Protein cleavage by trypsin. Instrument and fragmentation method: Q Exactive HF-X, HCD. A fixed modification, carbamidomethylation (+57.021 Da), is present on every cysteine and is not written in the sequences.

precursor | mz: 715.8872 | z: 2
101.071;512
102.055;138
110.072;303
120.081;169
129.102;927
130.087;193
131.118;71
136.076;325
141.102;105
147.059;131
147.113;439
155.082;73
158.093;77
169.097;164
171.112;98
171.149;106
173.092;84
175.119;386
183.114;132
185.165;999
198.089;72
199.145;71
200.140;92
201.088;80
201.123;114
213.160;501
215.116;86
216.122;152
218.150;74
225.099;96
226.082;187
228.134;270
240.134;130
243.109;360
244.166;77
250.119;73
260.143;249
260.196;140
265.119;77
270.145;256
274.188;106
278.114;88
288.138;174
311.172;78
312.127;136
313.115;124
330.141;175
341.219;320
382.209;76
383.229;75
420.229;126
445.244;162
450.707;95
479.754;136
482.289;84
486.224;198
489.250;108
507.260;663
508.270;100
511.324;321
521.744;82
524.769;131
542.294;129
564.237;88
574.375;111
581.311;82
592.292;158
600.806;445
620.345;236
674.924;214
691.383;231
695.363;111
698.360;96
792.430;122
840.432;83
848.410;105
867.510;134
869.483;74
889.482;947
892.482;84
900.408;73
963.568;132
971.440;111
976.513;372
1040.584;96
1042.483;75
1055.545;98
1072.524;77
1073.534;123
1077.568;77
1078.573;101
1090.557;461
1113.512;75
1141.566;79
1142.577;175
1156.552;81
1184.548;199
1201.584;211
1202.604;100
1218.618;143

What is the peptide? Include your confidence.
IVQNSPTAISCLK, 0.99

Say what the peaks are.
y1 = 147.113, y2 = 260.196, y3 = 420.229, y4 = 507.260, y5 = 620.345, y6 = 691.383, y7 = 792.430, y8 = 889.482, y8++ = 445.244, y9 = 976.513, y10 = 1090.557, y11 = 1218.618, b2 = 213.160, b3 = 341.219, b5 = 542.294, y1-H2O = 129.102, y1-NH3 = 130.087, y4-H2O = 489.250, y9-H2O++ = 479.754, y10-NH3 = 1073.534, y11-NH3 = 1201.584, y11-H2O++ = 600.806, a2 = 185.165, PTA internal = 270.145, QNS internal = 330.141, PTAI internal = 383.229, imm Q = 101.071

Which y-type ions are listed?
y1, y2, y3, y4, y5, y6, y7, y8, y9, y10 and y11.

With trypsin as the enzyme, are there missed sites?
No missed cleavages.

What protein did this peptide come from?
Naphthoate synthase, partial (Esi_0109_0084, D7FHN2), residues 51 to 63.